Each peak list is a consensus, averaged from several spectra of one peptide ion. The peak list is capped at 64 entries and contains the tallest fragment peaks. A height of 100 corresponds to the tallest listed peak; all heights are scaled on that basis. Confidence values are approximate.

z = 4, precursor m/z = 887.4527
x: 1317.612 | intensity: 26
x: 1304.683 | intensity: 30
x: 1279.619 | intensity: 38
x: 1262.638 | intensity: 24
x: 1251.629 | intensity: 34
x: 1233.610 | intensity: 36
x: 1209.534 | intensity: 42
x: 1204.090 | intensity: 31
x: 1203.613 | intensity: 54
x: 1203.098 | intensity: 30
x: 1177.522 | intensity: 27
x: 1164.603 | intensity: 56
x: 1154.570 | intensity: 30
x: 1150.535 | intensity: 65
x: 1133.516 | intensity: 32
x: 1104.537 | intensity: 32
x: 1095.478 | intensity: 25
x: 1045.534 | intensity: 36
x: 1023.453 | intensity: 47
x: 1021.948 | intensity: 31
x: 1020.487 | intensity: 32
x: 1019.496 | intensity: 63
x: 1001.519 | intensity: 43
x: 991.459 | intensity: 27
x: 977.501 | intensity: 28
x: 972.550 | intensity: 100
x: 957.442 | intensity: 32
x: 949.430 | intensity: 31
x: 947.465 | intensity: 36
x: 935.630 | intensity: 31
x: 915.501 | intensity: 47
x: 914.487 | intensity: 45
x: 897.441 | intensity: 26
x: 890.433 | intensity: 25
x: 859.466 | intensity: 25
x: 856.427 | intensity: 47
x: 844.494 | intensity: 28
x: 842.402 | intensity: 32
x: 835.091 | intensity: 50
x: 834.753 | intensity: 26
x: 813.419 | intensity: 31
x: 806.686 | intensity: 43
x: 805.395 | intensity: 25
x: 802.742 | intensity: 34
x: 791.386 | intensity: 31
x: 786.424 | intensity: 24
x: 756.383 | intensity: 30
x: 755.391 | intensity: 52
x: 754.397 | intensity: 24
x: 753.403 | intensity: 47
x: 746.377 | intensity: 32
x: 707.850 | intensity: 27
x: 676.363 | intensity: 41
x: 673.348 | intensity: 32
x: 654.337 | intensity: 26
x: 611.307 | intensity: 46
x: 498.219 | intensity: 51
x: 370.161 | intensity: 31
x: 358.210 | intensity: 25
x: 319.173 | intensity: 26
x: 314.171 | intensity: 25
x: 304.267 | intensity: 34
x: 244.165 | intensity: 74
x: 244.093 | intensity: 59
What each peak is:
  358.21 y3
  914.49 y8
  1154.57 y20 2+
  1203.10 y21 2+
  1251.63 y22 2+
  834.75 y22 3+
  1045.53 b9
  835.09 y22 3+ isotope
  915.50 y8 isotope
  1203.61 y21 2+ isotope
Possible sequences:
- LFAAWVEEVPPPTDQPEEILEELGEIEKPNK, about even, 60%

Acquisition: The sample was prepared from Escherichia coli. Fragmentation method: HCD.